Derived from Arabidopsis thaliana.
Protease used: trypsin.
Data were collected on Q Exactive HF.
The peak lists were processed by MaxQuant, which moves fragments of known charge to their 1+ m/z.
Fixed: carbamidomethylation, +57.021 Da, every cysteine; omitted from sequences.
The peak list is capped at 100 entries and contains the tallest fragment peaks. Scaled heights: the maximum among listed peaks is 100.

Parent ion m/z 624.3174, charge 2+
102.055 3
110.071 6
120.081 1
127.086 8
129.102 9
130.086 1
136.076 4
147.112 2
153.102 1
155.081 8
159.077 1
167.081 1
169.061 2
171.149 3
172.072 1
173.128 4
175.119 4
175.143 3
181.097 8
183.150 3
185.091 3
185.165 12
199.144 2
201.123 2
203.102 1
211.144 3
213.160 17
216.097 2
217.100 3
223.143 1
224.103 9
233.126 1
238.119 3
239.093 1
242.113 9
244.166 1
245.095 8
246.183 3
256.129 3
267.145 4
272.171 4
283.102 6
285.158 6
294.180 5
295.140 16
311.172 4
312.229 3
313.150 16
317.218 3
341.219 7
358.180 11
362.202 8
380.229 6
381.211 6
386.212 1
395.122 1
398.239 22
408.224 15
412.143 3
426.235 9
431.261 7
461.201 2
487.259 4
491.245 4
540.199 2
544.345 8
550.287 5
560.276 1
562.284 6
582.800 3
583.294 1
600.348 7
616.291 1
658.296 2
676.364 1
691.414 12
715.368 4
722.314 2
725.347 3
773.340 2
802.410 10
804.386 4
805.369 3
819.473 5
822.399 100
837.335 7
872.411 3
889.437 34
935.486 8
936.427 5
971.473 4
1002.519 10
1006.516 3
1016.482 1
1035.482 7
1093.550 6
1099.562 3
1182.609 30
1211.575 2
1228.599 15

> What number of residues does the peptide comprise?
The peptide has 12 residues.

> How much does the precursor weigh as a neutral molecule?
1246.620 Da = 2 × (m/z − 1.00728).

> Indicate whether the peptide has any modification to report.
Nope.

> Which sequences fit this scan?
  GPSALPYAENTK, 0.99

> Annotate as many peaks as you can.
102.055: imm. E
127.086: a2
129.102: y1-H2O
130.086: y1-NH3
136.076: imm. Y
147.112: y1
155.081: b2
224.103: b3-H2O
238.119: internal-PSA-H2O
242.113: b3
256.129: internal-PSA
295.140: b4-H2O
313.150: b4
362.202: y3
398.239: a5
408.224: b5-H2O
426.235: b5
461.201: internal-PYAE
491.245: y4
562.284: y5
725.347: y6
804.386: y7-H2O
805.369: y7-NH3
822.399: y7
935.486: y8
1006.516: y9
1093.550: y10

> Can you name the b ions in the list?
b2, b3, b4 and b5.

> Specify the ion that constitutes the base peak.
m/z 822.399 is y7: the last 7 residues (PYAENTK), charge 1+.

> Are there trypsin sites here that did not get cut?
Count: 0.

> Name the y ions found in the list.
y1, y3, y4, y5, y6, y7, y8, y9 and y10.